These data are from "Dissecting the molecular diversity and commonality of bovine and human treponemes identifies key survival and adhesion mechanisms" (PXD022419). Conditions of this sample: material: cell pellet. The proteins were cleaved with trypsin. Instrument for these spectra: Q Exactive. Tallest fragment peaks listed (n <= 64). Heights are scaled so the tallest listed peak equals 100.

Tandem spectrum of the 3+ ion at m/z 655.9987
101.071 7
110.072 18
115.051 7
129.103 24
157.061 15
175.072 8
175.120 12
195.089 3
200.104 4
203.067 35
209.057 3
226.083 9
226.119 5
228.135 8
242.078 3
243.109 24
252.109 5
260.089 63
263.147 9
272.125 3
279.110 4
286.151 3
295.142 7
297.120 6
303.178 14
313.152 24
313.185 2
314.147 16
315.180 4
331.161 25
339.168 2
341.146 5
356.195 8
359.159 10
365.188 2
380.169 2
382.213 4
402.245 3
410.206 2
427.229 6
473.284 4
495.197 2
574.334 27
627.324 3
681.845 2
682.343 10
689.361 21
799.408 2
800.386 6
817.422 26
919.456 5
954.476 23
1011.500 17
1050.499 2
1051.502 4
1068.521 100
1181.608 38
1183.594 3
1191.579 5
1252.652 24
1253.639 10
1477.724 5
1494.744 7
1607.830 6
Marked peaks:
ion	m/z
y(1)	175.120
y(3)	303.178
y(4)	402.245
y(5)	473.284
y(6)	574.334
y(7)	689.361
y(8)	817.422
y(9)	954.476
y(10)	1011.500
y(11)	1068.521
y(12)	1181.608
y(13)	1252.652
y(15)	1494.744
y(16)	1607.830
b(2)	203.067
b(3)	260.089
b(4)	359.159
y(3)-NH3	286.151
y(8)-H2O	799.408
y(8)-NH3	800.386
y(11)-NH3	1051.502
y(14)-H2O 2+	681.845
y(14)-NH3 2+	682.343
y(15)-NH3	1477.724
b(3)-H2O	242.078
b(4)-H2O	341.146
a(2)	175.072
a(4)	331.161
internal GG	115.051
internal GH	195.089
internal QA	200.104
internal IN	228.135
internal NQ	243.109
internal GGH	252.109
internal DGV	272.125
internal NQA	314.147
internal INQ	356.195
internal GGHQ	380.169
internal INQA	427.229
imm(Q)	101.071
imm(H)	110.072
Hits:
* SDGVINQAIGGHQDTAVGAR (prob. 0.99)
PTMs: none | Error: +4.0 ppm | Matched intensity: 80% | Bond coverage: 16 of 19 | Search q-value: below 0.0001 | Protein: Citrate lyase alpha chain (citF, A0AAE6IU37) | Protein positions: 392-411 | Measured neutral mass: 1964.974 Da